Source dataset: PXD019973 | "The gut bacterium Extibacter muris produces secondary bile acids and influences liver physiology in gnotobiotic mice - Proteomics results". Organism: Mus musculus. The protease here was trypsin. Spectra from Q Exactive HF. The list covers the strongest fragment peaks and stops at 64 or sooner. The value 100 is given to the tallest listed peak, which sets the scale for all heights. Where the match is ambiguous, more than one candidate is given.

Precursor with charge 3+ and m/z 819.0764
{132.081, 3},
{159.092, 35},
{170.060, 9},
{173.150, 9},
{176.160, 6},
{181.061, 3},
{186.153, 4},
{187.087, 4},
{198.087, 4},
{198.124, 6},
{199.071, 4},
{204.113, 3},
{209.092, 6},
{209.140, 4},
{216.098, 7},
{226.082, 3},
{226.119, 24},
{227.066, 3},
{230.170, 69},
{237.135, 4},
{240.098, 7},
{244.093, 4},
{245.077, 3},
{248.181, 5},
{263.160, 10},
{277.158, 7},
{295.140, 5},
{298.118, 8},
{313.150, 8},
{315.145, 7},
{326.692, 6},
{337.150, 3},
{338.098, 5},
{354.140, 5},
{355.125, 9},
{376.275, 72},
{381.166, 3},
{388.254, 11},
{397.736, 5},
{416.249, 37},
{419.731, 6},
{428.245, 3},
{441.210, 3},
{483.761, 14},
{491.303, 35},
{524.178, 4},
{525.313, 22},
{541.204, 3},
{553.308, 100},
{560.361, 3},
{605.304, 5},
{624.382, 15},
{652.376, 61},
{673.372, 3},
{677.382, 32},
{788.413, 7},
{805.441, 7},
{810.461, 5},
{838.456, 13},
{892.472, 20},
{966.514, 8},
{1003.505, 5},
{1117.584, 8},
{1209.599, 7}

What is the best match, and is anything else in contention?
[TMT6plex]-WHVWQQDEPQSQWDK[TMT6plex]
Chance of being right: 0.99

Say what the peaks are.
553.308 = b2+ | 376.275 = y1+ | 230.170 = cleaved tag | 652.376 = b3+ | 416.249 = b1+ | 159.092 = W immonium | 491.303 = y2+ | 677.382 = y3+ | 226.119 = internal PQ | 525.313 = a2+ | 892.472 = y5+ | 624.382 = a3+ | 483.761 = b5++ | 838.456 = b4+ | 388.254 = a1+ | 966.514 = b5+ | 313.150 = internal PQS | 1117.584 = y7+ | 277.158 = b2++ | 805.441 = y4+ | 788.413 = y4-NH3+ | 315.145 = internal WQ | 216.098 = internal QS | 1209.599 = b7+ | 419.731 = b4++ | 198.124 = internal PQ-CO | 326.692 = b3++ | 295.140 = internal PQS-H2O | 605.304 = b7++ | 810.461 = a4+ | 1003.505 = y6-NH3+ | 237.135 = internal HV | 198.087 = internal QS-H2O | 244.093 = internal QD | 209.140 = internal HV-CO | 227.066 = internal DE-H2O | 245.077 = internal DE | 441.210 = internal PQSQ